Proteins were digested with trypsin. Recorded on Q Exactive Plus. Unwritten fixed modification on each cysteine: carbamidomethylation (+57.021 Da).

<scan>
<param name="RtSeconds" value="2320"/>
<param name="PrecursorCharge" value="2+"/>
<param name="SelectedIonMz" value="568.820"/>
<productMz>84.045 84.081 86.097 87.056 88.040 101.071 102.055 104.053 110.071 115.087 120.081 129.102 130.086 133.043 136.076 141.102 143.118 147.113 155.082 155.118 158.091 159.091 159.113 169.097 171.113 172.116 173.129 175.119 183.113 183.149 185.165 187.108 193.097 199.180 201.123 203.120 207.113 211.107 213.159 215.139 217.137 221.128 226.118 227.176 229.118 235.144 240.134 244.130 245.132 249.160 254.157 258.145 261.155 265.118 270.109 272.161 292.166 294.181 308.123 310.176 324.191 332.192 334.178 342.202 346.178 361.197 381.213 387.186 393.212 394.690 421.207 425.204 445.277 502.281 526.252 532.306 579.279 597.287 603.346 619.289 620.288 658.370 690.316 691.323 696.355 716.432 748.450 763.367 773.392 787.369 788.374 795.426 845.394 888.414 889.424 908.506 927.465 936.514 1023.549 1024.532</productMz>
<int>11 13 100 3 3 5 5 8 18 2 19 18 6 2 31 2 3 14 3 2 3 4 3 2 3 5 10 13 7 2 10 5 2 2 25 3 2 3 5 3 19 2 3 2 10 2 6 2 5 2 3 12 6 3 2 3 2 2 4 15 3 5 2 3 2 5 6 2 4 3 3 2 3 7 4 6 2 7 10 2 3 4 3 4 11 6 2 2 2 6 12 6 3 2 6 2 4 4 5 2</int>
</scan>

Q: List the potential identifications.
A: ISGYIASLANK - near certain

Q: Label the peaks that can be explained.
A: 84.081 Imm-K-NH3 | 86.097 Imm-L/I | 87.056 Imm-N | 129.102 y_1-H2O | 130.086 y_1-NH3 | 136.076 Imm-Y | 147.113 y_1 | 173.129 a_2 | 183.113 b_2-H2O | 201.123 b_2 | 240.134 b_3-H2O | 244.130 y_2-NH3 | 258.145 b_3 | 261.155 y_2 | 272.161 internal-IAS | 308.123 internal-SGY | 332.192 y_3 | 334.178 internal-GYI | 393.212 a_4 | 421.207 b_4 | 445.277 y_4 | 532.306 y_5 | 603.346 y_6 | 716.432 y_7 | 936.514 y_9 | 1023.549 y_10
Apparently also in the isolation window: EVIVVATDYK (2+), giving 229.118 b_2 | 310.176 y_2 | 342.202 b_3 | 425.204 y_3 | 526.252 y_4 | 597.287 y_5 | 696.355 y_6 | 795.426 y_7 | 908.506 y_8